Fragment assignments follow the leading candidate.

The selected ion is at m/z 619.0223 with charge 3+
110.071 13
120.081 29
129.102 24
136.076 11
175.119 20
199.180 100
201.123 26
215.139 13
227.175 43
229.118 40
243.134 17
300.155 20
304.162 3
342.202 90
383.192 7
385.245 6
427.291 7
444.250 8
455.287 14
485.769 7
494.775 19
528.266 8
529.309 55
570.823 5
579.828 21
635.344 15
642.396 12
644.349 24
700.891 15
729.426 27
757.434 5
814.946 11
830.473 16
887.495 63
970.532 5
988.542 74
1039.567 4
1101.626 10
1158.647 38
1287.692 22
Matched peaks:
175.119 y1
304.162 y2
529.309 y4
642.396 y5
729.426 y6
830.473 y7
887.495 y8
444.250 y8^2+
988.542 y9
494.775 y9^2+
1101.626 y10
1158.647 y11
579.828 y11^2+
1287.692 y12
644.349 y12^2+
700.891 y13^2+
757.434 y14^2+
814.946 y15^2+
227.175 b2
342.202 b3
455.287 b4
970.532 y9-H2O
485.769 y9-H2O^2+
570.823 y11-H2O^2+
635.344 y12-H2O^2+
199.180 a2
427.291 a4
201.123 internal-SL
215.139 internal-LT
229.118 internal-LD
243.134 internal-LE
300.155 internal-LEG
Best candidate: LLDLLEGLTGTSLPKER
Certainty: 99%
Alternatives: none in contention
Error: -0.6 ppm
Share of listed intensity explained: 89%
Cleavages seen: 14 of 16
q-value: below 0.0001
From protein: Utrophin (UTRN, P46939)
Protein positions: 66-82
Order not shown by the fragments: P14-K15

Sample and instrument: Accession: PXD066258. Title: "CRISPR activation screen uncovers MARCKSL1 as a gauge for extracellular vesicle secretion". Sample species: Homo sapiens. Digestion: trypsin. Tandem mass spectra were obtained by HCD.